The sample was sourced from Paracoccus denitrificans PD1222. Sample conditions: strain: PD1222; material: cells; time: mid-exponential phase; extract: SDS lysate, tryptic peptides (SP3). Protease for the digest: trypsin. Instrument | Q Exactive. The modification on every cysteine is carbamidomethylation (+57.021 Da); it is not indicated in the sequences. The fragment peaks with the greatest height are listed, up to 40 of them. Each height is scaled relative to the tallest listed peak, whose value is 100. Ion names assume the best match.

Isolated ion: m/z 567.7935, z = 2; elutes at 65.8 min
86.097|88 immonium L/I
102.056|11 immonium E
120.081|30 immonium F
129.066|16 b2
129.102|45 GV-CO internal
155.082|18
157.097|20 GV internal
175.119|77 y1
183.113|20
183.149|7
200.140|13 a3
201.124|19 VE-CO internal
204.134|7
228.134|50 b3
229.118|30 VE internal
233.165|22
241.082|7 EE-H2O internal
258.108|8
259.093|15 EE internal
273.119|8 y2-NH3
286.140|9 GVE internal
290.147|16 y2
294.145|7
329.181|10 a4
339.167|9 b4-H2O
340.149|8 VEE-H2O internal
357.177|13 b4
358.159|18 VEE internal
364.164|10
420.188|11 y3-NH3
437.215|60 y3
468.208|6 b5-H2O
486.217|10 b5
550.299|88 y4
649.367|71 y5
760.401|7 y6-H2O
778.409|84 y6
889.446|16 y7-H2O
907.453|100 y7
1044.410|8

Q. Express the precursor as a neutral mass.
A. 1133.572 Da, the result of (m/z minus 1.00728) times 2.

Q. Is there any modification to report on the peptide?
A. No modifications to list.

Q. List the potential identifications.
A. AGVEEVIFDR
P(correct): 0.99

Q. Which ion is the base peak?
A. The m/z 907.453 peak is y7, meaning the last 7 residues (EEVIFDR), charge 1+.

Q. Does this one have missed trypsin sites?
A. Missed sites: 0.

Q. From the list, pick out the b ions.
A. b2, b3, b4 and b5.

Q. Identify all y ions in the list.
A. y1, y2, y3, y4, y5, y6 and y7.